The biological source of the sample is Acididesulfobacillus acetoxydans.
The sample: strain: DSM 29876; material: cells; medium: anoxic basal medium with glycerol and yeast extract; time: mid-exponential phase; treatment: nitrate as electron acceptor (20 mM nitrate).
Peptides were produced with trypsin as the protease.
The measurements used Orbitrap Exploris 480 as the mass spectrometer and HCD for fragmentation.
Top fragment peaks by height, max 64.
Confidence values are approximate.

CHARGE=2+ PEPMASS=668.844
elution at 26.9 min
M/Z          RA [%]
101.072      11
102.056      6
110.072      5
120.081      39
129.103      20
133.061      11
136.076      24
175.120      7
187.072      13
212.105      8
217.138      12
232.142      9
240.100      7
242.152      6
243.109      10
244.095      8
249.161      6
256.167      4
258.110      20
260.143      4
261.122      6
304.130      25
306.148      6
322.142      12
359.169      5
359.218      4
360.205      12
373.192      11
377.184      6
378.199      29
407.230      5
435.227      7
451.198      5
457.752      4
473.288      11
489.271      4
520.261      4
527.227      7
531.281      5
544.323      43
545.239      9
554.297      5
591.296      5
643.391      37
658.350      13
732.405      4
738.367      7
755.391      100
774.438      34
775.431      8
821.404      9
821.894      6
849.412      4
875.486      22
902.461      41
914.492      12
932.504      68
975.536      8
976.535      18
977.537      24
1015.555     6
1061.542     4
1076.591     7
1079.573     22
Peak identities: 175.120 = y1, 232.142 = y2, 360.205 = y3, 473.288 = y4, 544.323 = y5, 643.391 = y6, 774.438 = y7, 875.486 = y8, 932.504 = y9, 1079.573 = y10, 187.072 = b2, 258.110 = b3, 914.492 = y9-H2O, 457.752 = y9-H2O^2, 531.281 = y10-H2O^2, 240.100 = b3-H2O, 545.239 = b6-H2O, 102.056 = a1, 242.152 = int. LQ, 306.148 = int. FGT, 377.184 = int. AFGT, 101.072 = Q immonium, 120.081 = F immonium
Peptide call: EGAFGTMVALQGR
Probability correct: 0.99
Chemical formula: C57H93N17O18S | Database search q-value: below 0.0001 | From protein: ATP-dependent 6-phosphofructokinase (pfkA, A0A8S0WH36) | Residues: 311-323 | Precursor neutral mass: 1335.673 Da